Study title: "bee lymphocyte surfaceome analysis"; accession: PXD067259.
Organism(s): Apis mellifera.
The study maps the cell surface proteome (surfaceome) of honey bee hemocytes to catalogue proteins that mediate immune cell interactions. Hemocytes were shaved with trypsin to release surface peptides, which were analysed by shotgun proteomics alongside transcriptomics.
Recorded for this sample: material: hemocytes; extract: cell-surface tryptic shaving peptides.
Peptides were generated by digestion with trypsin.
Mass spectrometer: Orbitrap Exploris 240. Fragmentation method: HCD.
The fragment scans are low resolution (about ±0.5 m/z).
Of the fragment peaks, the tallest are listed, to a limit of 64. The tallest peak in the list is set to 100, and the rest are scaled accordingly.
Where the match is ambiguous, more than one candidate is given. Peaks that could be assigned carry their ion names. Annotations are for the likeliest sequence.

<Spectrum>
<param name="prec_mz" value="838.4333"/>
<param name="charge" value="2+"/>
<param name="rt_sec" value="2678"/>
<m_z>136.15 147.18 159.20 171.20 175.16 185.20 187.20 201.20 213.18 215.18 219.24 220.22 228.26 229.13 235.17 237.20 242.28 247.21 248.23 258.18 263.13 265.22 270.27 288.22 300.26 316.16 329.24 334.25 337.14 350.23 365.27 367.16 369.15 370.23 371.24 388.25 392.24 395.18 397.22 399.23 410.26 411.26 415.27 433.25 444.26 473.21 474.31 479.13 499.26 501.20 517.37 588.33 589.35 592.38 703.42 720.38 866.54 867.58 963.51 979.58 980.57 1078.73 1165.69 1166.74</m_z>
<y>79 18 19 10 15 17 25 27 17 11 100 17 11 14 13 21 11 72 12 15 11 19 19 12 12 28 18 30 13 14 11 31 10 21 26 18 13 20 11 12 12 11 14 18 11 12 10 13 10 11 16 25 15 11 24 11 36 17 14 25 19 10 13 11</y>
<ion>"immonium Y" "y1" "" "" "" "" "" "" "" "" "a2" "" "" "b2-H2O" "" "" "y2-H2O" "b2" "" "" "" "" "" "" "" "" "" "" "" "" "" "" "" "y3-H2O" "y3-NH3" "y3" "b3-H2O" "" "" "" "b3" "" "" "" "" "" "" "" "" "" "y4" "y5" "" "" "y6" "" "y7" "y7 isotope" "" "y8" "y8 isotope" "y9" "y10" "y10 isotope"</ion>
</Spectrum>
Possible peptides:
- FVYTSVIYDAEQIK - almost certain
PTMs: none
Molecular formula: C79H118N16O24
Calculated mass: 1674.8505 Da
Error: +0.9 ppm
Explained intensity: 47%
Protein: Large ribosomal subunit protein mL37 (725854, A0A7M7FZP9)
Protein's organism: Apis mellifera
Order taken from the database: F1-V2, Q12-I13